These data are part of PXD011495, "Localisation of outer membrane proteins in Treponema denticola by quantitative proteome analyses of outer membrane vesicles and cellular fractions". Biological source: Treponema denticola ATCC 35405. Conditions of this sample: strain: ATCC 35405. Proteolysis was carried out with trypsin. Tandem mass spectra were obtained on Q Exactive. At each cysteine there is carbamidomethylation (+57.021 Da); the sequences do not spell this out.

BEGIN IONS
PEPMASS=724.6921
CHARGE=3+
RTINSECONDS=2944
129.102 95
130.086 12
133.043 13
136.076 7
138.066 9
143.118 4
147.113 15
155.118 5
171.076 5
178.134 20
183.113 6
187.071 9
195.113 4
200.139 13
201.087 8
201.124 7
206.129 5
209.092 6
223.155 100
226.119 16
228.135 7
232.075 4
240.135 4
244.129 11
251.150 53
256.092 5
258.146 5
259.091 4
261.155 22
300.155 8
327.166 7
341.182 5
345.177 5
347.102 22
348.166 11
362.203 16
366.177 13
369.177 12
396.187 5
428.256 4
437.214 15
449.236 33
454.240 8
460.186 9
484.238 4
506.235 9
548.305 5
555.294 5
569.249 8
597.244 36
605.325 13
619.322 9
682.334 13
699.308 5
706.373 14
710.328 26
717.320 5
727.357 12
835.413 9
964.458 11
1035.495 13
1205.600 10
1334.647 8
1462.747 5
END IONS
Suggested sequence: HIDACIKEGLAEETGVSTNK
Est. probability: 99%
Mods: only the fixed ones
Matched intensity: 76%
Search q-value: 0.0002
Protein: Nudix hydrolase domain-containing protein (TDE_1956, Q73LA9)
Protein positions: 32-51
Species: Treponema denticola
Precursor neutral mass: 2171.054 Da
Peak assignments: 223.155 (a2) | 129.102 (y1-H2O) | 251.150 (b2) | 597.244 (b5) | 449.236 (y4) | 710.328 (b6) | 261.155 (y2) | 347.102 (int DAC) | 362.203 (y3) | 437.214 (b4) | 147.113 (y1) | 706.373 (y7) | 133.043 (imm. C(cam)) | 605.325 (y6) | 366.177 (b3) | 1035.495 (y10) | 682.334 (a6) | 130.086 (y1-NH3) | 244.129 (y2-NH3) | 964.458 (y9) | 348.166 (b3-H2O) | 1205.600 (y12) | 835.413 (y8) | 187.071 (int DA) | 460.186 (int IDAC) | 569.249 (a5) | 201.087 (int AE) | 300.155 (int IDA) | 1334.647 (y13) | 258.146 (int KE) | 345.177 (y3-NH3) | 548.305 (y5) | 1462.747 (y14) | 484.238 (b8++) | 259.091 (int EE) | 232.075 (int AC) | 240.135 (int KE-H2O)